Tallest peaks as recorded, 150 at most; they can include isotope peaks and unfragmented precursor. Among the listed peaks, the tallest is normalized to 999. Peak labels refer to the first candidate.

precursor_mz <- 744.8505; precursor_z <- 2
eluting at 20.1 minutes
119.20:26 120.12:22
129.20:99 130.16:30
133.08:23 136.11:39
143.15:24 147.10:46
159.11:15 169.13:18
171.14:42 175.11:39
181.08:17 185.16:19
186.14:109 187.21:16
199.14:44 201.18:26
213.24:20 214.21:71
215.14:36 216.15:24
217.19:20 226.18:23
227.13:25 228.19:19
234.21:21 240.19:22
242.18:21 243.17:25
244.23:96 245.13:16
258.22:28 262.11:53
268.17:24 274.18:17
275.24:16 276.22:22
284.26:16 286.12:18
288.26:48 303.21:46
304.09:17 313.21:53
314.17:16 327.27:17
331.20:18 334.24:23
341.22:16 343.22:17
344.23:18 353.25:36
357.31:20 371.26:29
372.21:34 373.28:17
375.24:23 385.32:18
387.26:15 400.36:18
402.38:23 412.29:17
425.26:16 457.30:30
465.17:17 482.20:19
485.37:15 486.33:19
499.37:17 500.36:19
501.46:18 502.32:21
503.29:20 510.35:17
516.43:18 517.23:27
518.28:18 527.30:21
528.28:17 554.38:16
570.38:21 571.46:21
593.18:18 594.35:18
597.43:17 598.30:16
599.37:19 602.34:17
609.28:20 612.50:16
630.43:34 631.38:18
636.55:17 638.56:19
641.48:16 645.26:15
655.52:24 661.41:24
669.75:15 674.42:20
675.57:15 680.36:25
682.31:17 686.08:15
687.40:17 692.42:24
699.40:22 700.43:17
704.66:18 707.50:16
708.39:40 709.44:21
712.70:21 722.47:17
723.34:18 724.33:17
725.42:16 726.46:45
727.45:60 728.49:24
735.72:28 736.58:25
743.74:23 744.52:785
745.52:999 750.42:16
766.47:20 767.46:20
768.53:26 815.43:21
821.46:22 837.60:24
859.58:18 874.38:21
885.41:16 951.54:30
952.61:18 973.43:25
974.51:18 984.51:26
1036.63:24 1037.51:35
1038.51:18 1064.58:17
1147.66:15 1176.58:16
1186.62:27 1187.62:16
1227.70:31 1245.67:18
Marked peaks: y1-H2O (129.20) | imm(Y) (136.11) | y1 (147.10) | y2-H2O (226.18) | y2-NH3 (227.13) | a2 (234.21) | y2 (244.23) | b2 (262.11) | y3 (343.22) | b3 (425.26) | y4 (457.30) | y5 (594.35) | y6 (708.39) | y6 isotope (709.44) | y8 (951.54) | y8 isotope (952.61) | y9 (1064.58) | y10 (1227.70)
Best hit: TC[+57.0215]YLDQNHNVPK, 90%
PTMs: carbamidomethylation on C2
Molecular formula: C63H97N19O21S
Calculated mass: 1487.6827 Da
Explained intensity: 12%
Bond coverage: 9 of 11
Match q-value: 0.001
Protein match: Sortilin-related receptor (A0A913YJY4)
Protein positions: 636-647
Neutral mass: 1487.686 Da

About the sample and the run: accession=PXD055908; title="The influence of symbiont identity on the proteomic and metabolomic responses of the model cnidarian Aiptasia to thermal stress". This sample is of Exaiptasia diaphana origin. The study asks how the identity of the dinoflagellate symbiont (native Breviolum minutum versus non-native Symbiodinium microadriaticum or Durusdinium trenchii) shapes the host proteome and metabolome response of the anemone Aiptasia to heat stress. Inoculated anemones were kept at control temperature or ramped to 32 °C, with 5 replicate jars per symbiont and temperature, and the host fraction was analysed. Sample conditions: material: host tissue fraction (symbionts removed). The digestion used trypsin. For these measurements the instrument was Orbitrap Fusion Lumos and fragmentation was done by HCD. Fragment m/z values are accurate only to about 0.5.